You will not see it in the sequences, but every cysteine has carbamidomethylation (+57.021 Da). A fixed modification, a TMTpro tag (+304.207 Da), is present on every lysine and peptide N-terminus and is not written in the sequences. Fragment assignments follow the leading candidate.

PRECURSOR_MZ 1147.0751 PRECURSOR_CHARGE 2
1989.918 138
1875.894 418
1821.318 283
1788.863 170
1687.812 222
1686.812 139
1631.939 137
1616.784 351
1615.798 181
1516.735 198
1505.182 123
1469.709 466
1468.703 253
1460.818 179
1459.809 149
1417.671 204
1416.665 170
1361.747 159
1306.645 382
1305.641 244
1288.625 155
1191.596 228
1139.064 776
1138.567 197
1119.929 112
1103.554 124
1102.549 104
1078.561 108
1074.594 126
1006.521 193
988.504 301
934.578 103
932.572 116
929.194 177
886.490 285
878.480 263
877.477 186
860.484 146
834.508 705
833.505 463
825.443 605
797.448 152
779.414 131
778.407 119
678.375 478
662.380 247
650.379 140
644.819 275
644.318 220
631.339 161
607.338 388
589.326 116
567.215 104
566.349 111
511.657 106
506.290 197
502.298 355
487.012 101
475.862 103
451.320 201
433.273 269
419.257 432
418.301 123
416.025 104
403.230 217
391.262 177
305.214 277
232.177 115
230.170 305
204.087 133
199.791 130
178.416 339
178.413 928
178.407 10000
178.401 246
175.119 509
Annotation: 825.443: b5; 175.119: y1; 678.375: b4; 419.257: b1; 607.338: b3; 1306.645: y11 M+1; 502.298: y4; 988.504: b6; 305.214: whole tag; 644.819: y11-H2O++ M+1; 1468.703: y12; 1305.641: y11; 1191.596: y10; 1687.812: y14 M+1; 644.318: y11-H2O++; 403.230: y3; 1417.671: b10 M+1; 506.290: b2; 1138.567: precursor-NH3++; 1006.521: y8; 877.477: y7; 391.262: a1; 1416.665: b10; 631.339: y5; 1288.625: y11-NH3; 797.448: a5; 650.379: a4; 1686.812: y14; 1103.554: b7 M+1; 778.407: y6; 589.326: b3-H2O; 1102.549: b7
Best match: NSTAFYNNAEVFEVVER (firm, 99%)
Calculated mass: 2292.1347 Da; Mass error: +0.4 ppm; Intensity explained: 28%; Backbone bonds with an ion: 14 of 16; Protein: Probable helicase with zinc finger domain (HELZ, P42694); Taxon: Homo sapiens

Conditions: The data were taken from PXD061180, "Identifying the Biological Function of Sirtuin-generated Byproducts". Derived from Homo sapiens. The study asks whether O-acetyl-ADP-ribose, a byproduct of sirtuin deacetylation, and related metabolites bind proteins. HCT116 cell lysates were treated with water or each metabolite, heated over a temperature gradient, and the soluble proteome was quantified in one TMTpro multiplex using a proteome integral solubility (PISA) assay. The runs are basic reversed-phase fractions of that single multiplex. Recorded for this sample: strain: HCT116; material: cell lysate; extract: soluble fraction after 48-58 °C heat gradient; multiplexed treatments: water control, O-acetyl-ADP-ribose, ADP-ribose, nicotinamide, NAD, AMP (1 mM each). Proteins were digested with trypsin. Acquisition: HCD on Orbitrap Fusion Lumos.